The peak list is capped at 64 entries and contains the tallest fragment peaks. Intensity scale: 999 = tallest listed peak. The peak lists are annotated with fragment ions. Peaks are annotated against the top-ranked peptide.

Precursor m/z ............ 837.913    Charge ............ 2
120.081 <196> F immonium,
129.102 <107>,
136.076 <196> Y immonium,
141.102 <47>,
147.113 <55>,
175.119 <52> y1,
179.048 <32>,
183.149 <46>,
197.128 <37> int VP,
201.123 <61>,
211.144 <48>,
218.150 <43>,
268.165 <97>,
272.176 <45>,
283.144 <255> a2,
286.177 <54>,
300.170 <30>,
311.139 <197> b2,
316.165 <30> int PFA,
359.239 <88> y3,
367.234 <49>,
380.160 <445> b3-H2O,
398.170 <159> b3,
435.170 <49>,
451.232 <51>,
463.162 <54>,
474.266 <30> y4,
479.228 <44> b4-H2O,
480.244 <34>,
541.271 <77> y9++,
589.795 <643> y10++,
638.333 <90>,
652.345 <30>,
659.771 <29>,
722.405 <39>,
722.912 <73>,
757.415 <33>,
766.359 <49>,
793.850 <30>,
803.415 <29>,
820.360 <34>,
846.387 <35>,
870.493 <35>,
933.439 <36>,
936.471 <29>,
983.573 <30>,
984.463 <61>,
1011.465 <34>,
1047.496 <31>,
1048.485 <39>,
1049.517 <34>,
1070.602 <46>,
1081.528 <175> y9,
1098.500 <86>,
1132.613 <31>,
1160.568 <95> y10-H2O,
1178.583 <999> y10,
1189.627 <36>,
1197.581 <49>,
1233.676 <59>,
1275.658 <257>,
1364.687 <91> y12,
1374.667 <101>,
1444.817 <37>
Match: YFSVPPFAYEDIAR
Est. probability: 99%
Mods: none
Formula: C81H111N17O22
Theoretical neutral mass: 1673.8090 Da
Explained intensity: 61%
Order taken from the database: Y1-F2, P6-E10, I12-A13

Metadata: Sample source (organism): Homo sapiens. Sample conditions: run type: fraction series; strain: Hep3B; material: cells; health: hepatocellular carcinoma; method: Q Exactive, data-dependent LC-MS/MS; fraction: fraction 12. The experiment used HCD for fragmentation.